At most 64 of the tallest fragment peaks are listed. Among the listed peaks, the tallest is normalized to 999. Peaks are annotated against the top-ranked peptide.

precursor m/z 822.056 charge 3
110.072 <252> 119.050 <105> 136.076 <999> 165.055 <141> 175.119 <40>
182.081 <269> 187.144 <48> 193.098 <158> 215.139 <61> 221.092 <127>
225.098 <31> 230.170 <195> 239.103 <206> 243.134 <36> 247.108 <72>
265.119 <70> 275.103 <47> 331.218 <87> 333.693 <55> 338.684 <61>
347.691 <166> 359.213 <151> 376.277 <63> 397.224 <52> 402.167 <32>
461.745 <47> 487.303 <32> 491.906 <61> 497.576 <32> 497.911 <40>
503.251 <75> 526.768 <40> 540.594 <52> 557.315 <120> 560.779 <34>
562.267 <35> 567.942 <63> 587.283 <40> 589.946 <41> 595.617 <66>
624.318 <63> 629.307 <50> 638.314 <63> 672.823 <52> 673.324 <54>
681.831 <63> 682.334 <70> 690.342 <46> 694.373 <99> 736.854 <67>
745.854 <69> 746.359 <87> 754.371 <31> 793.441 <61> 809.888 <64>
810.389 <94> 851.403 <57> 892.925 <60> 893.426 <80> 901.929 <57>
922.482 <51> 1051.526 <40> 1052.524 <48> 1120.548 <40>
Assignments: y1 at 182.081, y2 at 239.103, y3 at 402.167, b1 at 359.213, b3 at 557.315, b4 at 694.373, b4++ at 347.691, b5 at 793.441, b5++ at 397.224, b6 at 922.482, b6++ at 461.745, b7 at 1051.526, b9++ at 638.314, b10++ at 681.831, b11++ at 745.854, b12++ at 809.888, y2-H2O at 221.092, b4-H2O++ at 338.684, b8-H2O at 1120.548, b8-H2O++ at 560.779, b9-H2O++ at 629.307, b10-H2O++ at 672.823, b11-H2O++ at 736.854, b13-H2O++ at 851.403, b14-H2O++ at 901.929, a1 at 331.218, int(TL-CO) at 187.144, int(TL) at 215.139, int(SH) at 225.098, int(LE) at 243.134, H immonium at 110.072, Y immonium at 136.076, tag ion at 230.170, b10-H2O++ isotope at 673.324, b10++ isotope at 682.334, b11++ isotope at 746.359, b12++ isotope at 810.389, b7 isotope at 1052.524
Peptide call: [+229.1629]-EPTHVEESHSQQTTLEYGY
Certainty: 99%
Could also be: none close
Modifications: a TMT 6/10/11-plex tag on the N-terminus; Molecular formula: C104[13C]4H159N26[15N]O39; Bonds covered: 13 of 18; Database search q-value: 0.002; Protein match: Titin (Ttn, A2ASS6); Termini: one end was not made by the enzyme; Order not shown by the fragments: P2-T3, S8-H9, T13-E16

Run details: This sample is of Mus musculus origin. Cleavage enzyme: trypsin. How were the spectra acquired? On Q Exactive, using HCD.